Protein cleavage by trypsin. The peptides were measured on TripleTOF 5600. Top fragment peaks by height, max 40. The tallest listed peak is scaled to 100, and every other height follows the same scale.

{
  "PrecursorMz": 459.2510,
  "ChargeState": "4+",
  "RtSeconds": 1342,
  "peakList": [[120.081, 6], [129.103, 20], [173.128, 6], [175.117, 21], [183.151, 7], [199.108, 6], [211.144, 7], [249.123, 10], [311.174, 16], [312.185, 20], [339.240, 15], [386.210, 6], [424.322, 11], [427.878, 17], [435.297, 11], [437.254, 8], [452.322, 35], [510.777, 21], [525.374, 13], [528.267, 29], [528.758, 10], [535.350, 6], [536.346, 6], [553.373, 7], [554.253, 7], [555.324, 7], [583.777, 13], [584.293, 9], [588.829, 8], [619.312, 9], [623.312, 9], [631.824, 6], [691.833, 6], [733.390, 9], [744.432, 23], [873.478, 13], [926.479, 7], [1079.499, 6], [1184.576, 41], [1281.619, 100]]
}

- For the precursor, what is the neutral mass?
  (m/z − 1.00728) × 4 = 1832.975 Da.

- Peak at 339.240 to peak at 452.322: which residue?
  They sit 113.082 apart, and that matches leucine or isoleucine (L/I) (residue mass 113.084).

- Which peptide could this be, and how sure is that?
  1. KIPLTPEEESERLHR: confident

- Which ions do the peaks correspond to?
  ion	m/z
y1	175.117
y7	926.479
y8^2	528.267
y9	1184.576
y10	1281.619
y10^3	427.878
y11^2	691.833
b3	339.240
b4	452.322
b5	553.373
y9-18^2	583.777
b4-17	435.297
b5-18	535.350
b5-17	536.346
a5	525.374
internal IP-28	183.151
internal TP	199.108
internal IP	211.144